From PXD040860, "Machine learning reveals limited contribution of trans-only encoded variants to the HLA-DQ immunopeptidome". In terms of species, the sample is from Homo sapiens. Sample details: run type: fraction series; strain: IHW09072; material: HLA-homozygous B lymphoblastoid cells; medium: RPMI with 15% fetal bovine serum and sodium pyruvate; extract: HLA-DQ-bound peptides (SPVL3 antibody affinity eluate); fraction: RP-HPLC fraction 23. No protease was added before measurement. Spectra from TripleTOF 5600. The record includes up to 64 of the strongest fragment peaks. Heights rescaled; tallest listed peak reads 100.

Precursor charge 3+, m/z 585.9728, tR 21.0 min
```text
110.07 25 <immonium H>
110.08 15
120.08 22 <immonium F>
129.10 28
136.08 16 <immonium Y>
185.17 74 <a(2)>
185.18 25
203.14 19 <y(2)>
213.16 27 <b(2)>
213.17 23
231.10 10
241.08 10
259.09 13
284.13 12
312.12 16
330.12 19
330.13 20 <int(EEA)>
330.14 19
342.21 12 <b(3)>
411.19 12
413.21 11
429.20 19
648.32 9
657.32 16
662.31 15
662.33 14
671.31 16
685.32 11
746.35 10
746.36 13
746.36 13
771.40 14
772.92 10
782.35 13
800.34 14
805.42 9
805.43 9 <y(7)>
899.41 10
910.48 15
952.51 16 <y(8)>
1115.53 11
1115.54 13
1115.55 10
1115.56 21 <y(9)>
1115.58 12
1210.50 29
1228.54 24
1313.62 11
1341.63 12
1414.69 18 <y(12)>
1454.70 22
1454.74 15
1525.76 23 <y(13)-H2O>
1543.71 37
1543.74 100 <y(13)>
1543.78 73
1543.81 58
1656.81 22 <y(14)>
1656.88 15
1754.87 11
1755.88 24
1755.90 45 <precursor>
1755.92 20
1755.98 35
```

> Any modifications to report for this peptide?
Nope.

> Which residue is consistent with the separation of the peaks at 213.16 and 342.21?
For a gap of 129.05, the match is glutamate (E), with residue mass 129.04.

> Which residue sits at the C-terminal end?
A, alanine.

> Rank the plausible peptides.
VIEEAVYFHQHSILA
Chance of being right: 99%
Also possible: n/a